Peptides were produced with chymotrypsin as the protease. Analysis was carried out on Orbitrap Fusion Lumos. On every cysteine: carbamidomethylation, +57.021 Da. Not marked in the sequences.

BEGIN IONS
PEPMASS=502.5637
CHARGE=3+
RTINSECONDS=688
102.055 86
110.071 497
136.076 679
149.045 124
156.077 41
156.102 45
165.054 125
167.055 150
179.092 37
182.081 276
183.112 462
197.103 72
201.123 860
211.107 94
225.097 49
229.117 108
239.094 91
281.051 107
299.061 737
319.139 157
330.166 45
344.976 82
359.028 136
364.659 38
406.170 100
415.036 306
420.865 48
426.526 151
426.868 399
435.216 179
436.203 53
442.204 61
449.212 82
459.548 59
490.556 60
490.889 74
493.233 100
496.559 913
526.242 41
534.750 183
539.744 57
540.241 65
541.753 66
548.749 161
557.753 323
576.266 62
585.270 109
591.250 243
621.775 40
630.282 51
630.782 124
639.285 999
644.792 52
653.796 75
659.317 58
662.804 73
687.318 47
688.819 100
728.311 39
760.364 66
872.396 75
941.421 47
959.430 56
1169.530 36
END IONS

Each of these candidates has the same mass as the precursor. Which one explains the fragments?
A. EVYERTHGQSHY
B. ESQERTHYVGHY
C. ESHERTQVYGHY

The answer is A. Series b and y, matched ions: 12 for A, 5 for B and 5 for C.

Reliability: confident
Marked peaks: {"102.055": "a1", "110.071": "imm H", "136.076": "imm Y", "182.081": "y1", "197.103": "int SH-CO", "201.123": "a2", "211.107": "b2-H2O", "225.097": "int SH", "229.117": "b2", "319.139": "y2", "364.659": "y6++", "406.170": "y3", "426.526": "y10+++", "449.212": "b7-H2O++", "459.548": "y11+++", "493.233": "y8++", "496.559": "precursor-H2O+++", "541.753": "b9-H2O++", "548.749": "y9-H2O++", "557.753": "y9++", "585.270": "b10-H2O++", "591.250": "y5", "630.282": "y10-H2O++", "639.285": "y10++", "653.796": "b11-H2O++", "659.317": "b5-H2O", "662.804": "b11++", "688.819": "y11++", "728.311": "y6", "760.364": "b6-H2O", "1169.530": "b10-H2O"}